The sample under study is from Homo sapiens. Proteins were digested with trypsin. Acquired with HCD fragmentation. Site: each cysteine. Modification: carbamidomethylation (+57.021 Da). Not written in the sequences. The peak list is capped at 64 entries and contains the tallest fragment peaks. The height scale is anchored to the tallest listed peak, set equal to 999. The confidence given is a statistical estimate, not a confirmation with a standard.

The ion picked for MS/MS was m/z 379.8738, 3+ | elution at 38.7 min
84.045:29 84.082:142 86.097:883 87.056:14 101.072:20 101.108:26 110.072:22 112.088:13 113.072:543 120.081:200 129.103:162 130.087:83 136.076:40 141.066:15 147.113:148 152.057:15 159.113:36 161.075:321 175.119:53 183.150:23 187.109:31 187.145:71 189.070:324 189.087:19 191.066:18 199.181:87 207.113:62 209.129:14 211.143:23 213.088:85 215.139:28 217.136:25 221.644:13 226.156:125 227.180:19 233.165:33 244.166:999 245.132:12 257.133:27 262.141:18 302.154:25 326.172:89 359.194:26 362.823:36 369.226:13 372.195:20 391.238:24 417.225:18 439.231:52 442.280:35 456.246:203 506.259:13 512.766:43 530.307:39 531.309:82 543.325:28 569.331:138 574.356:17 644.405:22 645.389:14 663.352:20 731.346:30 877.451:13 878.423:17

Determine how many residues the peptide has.
9 residues in total.

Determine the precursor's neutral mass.
It comes to 1136.600 Da, via (m/z − 1.00728) × 3.

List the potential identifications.
  IFSQRPFDK - 99%

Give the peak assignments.
Q-NH3 immonium (84.045), K-NH3 immonium (84.082), L/I immonium (86.097), Q immonium (101.072), K immonium (101.108), R-NH3 immonium (112.088), F immonium (120.081), y(1)-H2O (129.103), y(1)-NH3 (130.087), y(1) (147.113), a(2) (233.165), y(2) (262.141), y(7) 2+ (439.231), y(4) (506.259), y(8) 2+ (512.766), y(7) (877.451)
Another precursor seems to contribute: GMLPDPK/2 at m/z 379.20, with b(2) (189.070), y(2) (244.166), b(3) (302.154), y(3) (359.194), y(4) (456.246), y(5) (569.331)